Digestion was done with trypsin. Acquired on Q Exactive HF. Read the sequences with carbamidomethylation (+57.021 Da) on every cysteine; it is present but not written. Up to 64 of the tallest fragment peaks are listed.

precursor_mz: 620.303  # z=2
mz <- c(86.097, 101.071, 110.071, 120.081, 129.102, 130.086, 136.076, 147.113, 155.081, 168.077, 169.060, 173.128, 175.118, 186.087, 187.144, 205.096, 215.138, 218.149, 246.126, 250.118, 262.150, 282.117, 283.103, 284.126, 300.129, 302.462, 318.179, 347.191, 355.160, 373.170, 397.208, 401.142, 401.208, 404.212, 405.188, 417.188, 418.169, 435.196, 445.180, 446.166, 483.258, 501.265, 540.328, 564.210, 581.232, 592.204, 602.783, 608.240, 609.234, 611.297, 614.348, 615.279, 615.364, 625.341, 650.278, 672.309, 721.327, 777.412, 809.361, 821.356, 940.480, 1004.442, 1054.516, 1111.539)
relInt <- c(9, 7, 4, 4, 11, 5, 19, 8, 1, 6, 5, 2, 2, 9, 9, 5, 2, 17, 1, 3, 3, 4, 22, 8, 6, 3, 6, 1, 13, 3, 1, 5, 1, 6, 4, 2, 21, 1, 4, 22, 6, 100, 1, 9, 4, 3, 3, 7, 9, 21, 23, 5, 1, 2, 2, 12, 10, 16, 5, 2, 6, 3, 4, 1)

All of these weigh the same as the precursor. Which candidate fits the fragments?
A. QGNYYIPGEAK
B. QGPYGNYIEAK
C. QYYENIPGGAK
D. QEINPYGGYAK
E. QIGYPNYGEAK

A fits best. Match counts for b and y ions: 12 for A, 6 for B, 3 for C, 3 for D and 5 for E.

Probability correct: 99%
Annotated peaks:
imm L/I 86.097
a1 101.071
y1-H2O 129.102
y1-NH3 130.086
imm Y 136.076
y1 147.113
int PG 155.081
b2-H2O 168.077
b2-NH3 169.060
b2 186.087
y2 218.149
b3-H2O 282.117
b3-NH3 283.103
b3 300.129
y3 347.191
int PGEA 355.160
int IPGE 397.208
y4 404.212
b4-H2O 445.180
b4-NH3 446.166
y5-H2O 483.258
y5 501.265
b5-H2O 608.240
b5-NH3 609.234
parent-H2O(2+) 611.297
y6 614.348
b6-H2O 721.327
y7 777.412
y8 940.480
b9-H2O 1004.442
y9 1054.516
y10 1111.539